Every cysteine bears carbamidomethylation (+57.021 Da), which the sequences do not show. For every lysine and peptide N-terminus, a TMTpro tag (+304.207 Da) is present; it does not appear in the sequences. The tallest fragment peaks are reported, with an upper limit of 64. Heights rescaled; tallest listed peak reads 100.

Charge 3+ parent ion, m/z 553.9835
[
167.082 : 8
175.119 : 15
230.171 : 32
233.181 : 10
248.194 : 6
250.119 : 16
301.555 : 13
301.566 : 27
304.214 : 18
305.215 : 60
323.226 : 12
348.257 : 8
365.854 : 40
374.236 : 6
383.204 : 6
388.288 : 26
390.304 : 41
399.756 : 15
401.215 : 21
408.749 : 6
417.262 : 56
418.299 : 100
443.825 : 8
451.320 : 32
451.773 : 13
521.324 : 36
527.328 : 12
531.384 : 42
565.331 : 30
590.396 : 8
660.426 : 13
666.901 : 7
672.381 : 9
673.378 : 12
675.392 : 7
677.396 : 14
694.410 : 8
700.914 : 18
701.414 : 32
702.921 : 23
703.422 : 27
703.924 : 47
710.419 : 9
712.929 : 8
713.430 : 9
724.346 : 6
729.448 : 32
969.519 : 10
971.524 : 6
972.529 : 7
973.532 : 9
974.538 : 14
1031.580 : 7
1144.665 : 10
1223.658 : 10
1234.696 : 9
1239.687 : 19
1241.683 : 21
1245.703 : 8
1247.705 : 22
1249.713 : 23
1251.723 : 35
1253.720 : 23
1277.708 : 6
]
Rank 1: IIES[Phospho]PERK (0.99)
Modified residues: phosphorylation on S4 | Precursor error: +2.0 ppm | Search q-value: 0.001 | Protein: Disks large-associated protein 2 (Dlgap2, Q8BJ42) | Protein positions: 980-987 | Measured neutral mass: 1658.929 Da | Stretches of unproven order: P5-E6
Ion assignments: [(451.320, "y1"), (304.214, "y2++"), (417.262, "y4++"), (418.299, "b1"), (531.384, "b2"), (660.426, "b3"), (590.396, "y2-NH3"), (408.749, "y4-NH3++"), (451.773, "y5-H3PO4++"), (1031.580, "y6-H3PO4"), (1144.665, "y7-H3PO4"), (729.448, "b4-H3PO4"), (390.304, "a1"), (521.324, "precursor-H3PO4+++"), (383.204, "internal-PER"), (305.215, "cleaved tag")]

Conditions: Species: Mus musculus. Sample details: material: brain. For digestion, trypsin was used. Run on Q Exactive HF, fragmented with HCD.